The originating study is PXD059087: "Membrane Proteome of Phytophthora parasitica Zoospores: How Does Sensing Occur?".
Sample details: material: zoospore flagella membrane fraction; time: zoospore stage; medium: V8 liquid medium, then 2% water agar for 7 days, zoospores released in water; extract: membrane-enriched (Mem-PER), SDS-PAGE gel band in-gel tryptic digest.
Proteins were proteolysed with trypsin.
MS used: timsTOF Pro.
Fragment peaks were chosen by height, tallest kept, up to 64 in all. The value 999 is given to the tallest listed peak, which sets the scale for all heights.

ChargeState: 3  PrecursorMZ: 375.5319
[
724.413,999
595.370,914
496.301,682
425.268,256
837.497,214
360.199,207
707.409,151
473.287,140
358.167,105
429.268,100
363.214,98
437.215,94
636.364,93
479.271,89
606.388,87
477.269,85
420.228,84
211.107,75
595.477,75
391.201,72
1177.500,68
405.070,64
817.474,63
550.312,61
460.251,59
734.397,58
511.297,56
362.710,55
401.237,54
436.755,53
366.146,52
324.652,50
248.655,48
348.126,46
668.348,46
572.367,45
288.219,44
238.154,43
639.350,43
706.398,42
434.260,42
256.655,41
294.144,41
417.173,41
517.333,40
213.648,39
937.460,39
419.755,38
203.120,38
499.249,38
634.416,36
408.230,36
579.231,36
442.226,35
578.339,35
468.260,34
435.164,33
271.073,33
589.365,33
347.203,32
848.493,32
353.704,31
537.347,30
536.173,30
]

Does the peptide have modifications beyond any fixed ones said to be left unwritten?
Negative.

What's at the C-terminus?
It is arginine (R).

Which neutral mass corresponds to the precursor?
Neutral mass = 3 × (m/z − 1.00728) = 1123.574 Da.

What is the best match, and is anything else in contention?
GDDLEVAHLR
Reliability: 99%

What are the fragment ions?
248.655  y4++
353.704  y6-H2O++
362.710  y6++
425.268  y3
437.215  internal EVAH
479.271  y4-NH3
496.301  y4
578.339  y5-NH3
595.370  y5
706.398  y6-H2O
724.413  y6
837.497  y7

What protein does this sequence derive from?
NAD-dependent epimerase/dehydratase domain-containing protein (L914_06019, W2JCI6), residues 91 to 100 (not unique: other genes encoding it, 2).